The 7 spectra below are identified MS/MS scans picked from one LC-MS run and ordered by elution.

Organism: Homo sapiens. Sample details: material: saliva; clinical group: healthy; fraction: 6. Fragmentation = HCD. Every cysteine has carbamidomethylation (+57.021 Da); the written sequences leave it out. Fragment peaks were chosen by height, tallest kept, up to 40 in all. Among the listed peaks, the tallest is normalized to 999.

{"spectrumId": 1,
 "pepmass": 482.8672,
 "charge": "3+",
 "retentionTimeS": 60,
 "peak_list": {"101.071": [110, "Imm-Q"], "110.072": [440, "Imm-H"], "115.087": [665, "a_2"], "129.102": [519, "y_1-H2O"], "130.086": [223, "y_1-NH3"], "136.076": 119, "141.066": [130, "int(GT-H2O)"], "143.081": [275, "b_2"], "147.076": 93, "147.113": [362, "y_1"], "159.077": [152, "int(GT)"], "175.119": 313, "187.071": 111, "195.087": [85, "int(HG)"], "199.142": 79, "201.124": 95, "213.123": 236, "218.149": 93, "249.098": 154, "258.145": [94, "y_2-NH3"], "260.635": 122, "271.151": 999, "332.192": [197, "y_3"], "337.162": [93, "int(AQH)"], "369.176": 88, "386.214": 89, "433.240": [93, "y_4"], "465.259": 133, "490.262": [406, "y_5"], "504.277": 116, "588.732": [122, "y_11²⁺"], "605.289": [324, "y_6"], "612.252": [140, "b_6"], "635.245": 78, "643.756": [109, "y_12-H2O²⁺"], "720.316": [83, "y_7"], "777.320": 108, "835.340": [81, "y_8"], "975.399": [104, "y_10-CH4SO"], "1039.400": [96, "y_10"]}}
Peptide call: AAQHGM(ox)DDDGTGQK
Match probability: 99%
Chemical formula: C55H87N19O25S; Cleavages seen: 10 of 13

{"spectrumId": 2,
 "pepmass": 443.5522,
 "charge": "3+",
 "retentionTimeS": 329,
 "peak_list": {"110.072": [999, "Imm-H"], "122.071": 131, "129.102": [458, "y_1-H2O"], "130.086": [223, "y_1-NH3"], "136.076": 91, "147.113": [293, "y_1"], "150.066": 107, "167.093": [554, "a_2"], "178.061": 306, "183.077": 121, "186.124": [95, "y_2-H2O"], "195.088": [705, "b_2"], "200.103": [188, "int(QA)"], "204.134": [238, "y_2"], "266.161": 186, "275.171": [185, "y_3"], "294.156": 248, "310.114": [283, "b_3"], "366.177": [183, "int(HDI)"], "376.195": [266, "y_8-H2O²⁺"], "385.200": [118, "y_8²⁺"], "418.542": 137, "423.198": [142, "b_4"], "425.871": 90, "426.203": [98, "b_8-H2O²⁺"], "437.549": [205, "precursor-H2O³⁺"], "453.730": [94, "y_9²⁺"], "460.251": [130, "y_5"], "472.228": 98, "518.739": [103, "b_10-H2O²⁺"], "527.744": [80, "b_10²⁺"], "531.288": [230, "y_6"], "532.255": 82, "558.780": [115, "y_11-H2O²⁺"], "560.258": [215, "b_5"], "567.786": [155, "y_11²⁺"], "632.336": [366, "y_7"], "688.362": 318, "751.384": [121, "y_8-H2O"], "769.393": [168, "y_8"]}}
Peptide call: GHDIHHTAGQAGK
Match probability: 99%
Chemical formula: C55H85N21O18; Cleavages seen: 10 of 12

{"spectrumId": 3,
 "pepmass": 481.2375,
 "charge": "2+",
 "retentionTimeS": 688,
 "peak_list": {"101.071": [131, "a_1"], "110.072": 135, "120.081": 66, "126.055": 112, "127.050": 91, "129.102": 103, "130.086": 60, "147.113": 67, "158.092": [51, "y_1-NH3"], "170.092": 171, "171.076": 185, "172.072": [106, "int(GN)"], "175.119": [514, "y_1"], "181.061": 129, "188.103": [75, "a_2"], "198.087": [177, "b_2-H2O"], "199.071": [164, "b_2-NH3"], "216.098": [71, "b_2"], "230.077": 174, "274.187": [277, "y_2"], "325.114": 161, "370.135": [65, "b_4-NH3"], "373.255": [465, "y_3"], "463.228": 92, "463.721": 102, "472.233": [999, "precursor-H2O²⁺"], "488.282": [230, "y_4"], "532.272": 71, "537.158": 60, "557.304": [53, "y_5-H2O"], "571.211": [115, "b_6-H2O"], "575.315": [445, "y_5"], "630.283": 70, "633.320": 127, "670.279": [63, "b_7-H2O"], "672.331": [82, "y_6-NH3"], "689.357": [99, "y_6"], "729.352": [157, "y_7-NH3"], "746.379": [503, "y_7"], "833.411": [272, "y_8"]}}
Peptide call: QSGNSDVVR
Match probability: 99%
Chemical formula: C37H64N14O16; Cleavages seen: 8 of 8

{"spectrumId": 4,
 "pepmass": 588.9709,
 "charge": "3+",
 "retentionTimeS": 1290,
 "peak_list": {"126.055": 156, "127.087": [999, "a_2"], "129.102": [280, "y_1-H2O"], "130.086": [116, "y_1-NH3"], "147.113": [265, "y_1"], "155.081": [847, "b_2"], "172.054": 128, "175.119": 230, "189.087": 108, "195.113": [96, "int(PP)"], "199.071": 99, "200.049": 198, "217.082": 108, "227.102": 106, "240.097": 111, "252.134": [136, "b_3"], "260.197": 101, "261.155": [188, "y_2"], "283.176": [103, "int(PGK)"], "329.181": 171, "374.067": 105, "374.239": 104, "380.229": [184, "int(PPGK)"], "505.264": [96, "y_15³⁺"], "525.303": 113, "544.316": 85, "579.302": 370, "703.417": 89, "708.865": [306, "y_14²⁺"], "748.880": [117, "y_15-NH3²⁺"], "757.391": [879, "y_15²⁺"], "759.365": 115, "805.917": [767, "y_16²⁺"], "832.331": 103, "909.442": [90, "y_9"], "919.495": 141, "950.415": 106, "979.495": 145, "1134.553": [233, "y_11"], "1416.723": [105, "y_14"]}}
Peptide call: GPPPPGKPQGPPPQGDNK
Match probability: 90%
Chemical formula: C78H121N23O24; Cleavages seen: 7 of 17

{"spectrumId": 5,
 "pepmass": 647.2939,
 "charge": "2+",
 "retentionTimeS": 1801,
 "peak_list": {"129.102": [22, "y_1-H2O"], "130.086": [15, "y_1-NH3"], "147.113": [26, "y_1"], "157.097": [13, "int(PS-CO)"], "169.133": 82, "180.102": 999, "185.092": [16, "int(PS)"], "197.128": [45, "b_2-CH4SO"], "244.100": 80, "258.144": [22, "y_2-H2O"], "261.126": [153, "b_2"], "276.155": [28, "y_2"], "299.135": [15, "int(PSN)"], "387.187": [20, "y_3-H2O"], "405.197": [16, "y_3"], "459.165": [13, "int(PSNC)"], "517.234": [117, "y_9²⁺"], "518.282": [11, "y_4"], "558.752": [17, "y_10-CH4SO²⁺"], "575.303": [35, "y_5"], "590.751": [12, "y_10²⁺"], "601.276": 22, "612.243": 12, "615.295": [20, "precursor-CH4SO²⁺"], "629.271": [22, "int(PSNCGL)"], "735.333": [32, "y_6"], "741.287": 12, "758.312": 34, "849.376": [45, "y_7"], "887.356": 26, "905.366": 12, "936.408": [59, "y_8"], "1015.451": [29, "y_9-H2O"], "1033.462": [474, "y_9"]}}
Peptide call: LM(ox)PSNCGLEEK
Match probability: 99%
Chemical formula: C52H88N14O20S2; Cleavages seen: 10 of 10

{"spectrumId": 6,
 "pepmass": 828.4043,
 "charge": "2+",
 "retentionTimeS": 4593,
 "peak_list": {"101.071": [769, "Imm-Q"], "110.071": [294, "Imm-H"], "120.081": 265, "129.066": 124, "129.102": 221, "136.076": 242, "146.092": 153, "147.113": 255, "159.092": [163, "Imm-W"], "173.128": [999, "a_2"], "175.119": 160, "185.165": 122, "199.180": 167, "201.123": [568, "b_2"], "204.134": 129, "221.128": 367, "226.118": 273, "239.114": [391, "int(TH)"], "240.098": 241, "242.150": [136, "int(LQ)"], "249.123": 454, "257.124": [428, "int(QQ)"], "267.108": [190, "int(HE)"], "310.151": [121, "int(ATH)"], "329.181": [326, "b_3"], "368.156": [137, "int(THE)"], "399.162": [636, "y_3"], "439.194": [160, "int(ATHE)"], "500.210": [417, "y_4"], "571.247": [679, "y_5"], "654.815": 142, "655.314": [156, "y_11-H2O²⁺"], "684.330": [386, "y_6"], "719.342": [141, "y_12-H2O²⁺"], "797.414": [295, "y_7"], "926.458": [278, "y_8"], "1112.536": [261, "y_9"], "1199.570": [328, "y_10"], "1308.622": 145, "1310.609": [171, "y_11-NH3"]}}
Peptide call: SLQQSWELLATHEN
Match probability: 99%
Chemical formula: C72H110N20O25; Cleavages seen: 10 of 13

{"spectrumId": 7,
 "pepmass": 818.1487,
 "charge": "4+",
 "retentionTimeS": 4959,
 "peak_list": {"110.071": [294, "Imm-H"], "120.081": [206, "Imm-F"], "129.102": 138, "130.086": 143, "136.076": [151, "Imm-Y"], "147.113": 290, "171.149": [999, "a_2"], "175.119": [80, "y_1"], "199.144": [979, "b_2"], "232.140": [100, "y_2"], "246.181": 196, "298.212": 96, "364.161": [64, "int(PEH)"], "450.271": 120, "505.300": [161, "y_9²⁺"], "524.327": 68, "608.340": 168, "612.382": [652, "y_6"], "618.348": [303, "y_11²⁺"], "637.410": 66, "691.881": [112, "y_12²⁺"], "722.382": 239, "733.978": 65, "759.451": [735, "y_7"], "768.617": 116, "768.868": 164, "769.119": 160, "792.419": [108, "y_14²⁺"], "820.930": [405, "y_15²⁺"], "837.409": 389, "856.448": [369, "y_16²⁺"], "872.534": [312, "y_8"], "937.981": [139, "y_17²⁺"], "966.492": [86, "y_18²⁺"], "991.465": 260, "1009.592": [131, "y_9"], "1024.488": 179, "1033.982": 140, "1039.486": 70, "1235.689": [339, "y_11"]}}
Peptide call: VVCDNGTGFVKCGYAGSNFPEHIFPALVGR with an M+1 precursor
Match probability: 85%
Competing matches: anything else 15%
Chemical formula: C146H218N40O42S2; Cleavages seen: 14 of 29